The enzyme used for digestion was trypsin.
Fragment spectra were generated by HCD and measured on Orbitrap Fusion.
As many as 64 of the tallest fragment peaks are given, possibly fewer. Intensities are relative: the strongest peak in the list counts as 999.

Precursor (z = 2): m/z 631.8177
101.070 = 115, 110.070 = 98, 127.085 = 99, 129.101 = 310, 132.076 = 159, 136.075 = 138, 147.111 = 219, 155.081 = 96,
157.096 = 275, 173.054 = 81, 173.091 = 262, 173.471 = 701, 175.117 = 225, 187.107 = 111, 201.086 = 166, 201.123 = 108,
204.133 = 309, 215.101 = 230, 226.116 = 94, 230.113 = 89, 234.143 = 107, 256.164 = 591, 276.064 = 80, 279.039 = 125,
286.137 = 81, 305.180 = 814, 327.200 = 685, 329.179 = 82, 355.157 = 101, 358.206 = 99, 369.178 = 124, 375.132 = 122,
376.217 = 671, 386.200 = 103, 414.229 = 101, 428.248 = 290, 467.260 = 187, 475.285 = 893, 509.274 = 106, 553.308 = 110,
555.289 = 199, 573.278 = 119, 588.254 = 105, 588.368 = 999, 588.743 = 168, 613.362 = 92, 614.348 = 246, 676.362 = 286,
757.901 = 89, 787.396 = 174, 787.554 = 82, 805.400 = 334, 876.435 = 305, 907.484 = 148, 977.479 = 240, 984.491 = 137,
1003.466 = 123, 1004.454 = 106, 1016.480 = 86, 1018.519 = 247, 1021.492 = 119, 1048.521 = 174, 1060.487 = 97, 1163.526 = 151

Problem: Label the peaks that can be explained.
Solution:
| m/z | ion |
|---|---|
| 805.400 | y7 |
| 876.435 | y8 |
| 676.362 | y6 |
| 977.479 | y9 |
| 215.101 | b2 |
| 175.117 | y1 |
| 787.396 | y7-H2O |
| 1048.521 | y10 |
| 369.178 | b4-H2O |
| 573.278 | y11-H2O++ |
| 187.107 | a2 |
| 286.137 | b3 |

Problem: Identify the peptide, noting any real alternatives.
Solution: VDATAESELATR
Certainty: almost certain